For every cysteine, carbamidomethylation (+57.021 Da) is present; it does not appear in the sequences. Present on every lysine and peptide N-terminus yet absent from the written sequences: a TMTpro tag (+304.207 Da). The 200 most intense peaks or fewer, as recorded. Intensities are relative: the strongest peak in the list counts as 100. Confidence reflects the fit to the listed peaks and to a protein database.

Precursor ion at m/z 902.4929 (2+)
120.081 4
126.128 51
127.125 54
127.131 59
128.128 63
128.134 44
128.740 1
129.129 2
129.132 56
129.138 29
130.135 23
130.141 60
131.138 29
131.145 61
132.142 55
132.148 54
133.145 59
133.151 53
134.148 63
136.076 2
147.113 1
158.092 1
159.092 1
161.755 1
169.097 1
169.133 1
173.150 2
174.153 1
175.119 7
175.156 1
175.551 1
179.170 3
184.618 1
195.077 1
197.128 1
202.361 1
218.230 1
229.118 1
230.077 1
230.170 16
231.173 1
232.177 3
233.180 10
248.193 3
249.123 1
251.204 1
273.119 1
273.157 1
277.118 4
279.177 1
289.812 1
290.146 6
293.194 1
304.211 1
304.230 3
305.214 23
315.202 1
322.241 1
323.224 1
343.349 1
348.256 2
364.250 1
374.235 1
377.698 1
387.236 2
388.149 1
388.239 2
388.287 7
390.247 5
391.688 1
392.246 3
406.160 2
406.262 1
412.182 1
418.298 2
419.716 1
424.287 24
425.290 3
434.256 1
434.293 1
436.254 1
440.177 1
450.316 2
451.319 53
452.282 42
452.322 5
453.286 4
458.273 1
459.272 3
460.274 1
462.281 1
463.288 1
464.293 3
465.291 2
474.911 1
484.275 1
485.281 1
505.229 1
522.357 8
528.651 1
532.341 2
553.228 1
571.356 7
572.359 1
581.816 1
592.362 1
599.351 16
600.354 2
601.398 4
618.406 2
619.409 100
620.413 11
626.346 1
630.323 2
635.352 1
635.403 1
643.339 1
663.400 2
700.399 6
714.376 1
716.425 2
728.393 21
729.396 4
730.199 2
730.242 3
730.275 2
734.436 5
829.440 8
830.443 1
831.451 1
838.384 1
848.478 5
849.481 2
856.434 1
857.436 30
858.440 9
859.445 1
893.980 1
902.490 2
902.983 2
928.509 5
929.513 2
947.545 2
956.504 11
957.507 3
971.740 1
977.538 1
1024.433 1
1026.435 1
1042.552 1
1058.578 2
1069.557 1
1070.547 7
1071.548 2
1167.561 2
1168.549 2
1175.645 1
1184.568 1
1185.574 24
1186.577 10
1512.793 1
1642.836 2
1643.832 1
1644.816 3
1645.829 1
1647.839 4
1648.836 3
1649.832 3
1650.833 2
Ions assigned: 451.319 -> y1 +K, 522.357 -> y2 +A, 619.409 -> y3 +P, 734.436 -> y4 +D, 848.478 -> y5 +N, 947.545 -> y6 +V, 452.282 -> b1 +F, 599.351 -> b2 +F, 728.393 -> b3 +E, 857.436 -> b4 +E, 956.504 -> b5 +V, 1070.547 -> b6 +N, 1185.574 -> b7 +D, 434.293 -> y1-NH3, 601.398 -> y3-H2O, 716.425 -> y4-H2O, 831.451 -> y5-NH3, 1058.578 -> y7-H2O, 1167.561 -> b7-H2O, 1168.549 -> b7-NH3, 424.287 -> a1, 571.356 -> a2, 700.399 -> a3, 829.440 -> a4, 928.509 -> a5, 1042.552 -> a6, 893.980 -> prec-NH3^2+, 902.490 -> prec^2+, 169.097 -> PA internal, 229.118 -> EV internal, 230.077 -> ND internal, 249.123 -> FE-CO internal, 277.118 -> FE internal, 388.149 -> FEE-H2O internal, 406.160 -> FEE internal, 505.229 -> FEEV internal, 120.081 -> immonium F, 305.214 -> cleaved tag, 126.128 -> reporter, 127.125 -> reporter, 127.131 -> reporter, 128.128 -> reporter, 128.134 -> reporter, 129.129 -> reporter, 129.132 -> reporter, 129.138 -> reporter, 130.135 -> reporter, 130.141 -> reporter, 131.138 -> reporter, 131.145 -> reporter, 132.142 -> reporter, 132.148 -> reporter, 133.145 -> reporter, 133.151 -> reporter, 134.148 -> reporter, 425.290 -> a1 M+1, 452.322 -> y1 M+1, 453.286 -> b1 M+1, 572.359 -> a2 M+1, 600.354 -> b2 M+1, 620.413 -> y3 M+1, 729.396 -> b3 M+1, 830.443 -> a4 M+1, 849.481 -> y5 M+1, 858.440 -> b4 M+1, 859.445 -> b4 M+2, 929.513 -> a5 M+1, 957.507 -> b5 M+1, 1071.548 -> b6 M+1, 1186.577 -> b7 M+1
Potential peptides:
1) FFEEVNDPAK: 99%
Molecular formula: C71[13C]14H128N14[15N]4O24; Mass error: +0.7 ppm; Bonds covered: 9 of 9; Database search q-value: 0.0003; From protein: Very long-chain specific acyl-CoA dehydrogenase, mitochondrial (Acadvl, P45953); Position in protein: 112-121; Species: Rattus norvegicus; Order taken from the database: none

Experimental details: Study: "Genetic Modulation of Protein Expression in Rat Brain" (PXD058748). The sample material stems from Rattus norvegicus. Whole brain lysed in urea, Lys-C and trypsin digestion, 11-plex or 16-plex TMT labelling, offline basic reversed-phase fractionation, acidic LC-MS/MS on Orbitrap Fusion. Sample details: material: whole brain. Proteins were proteolysed with trypsin. MS/MS on Orbitrap Fusion, fragmentation by HCD.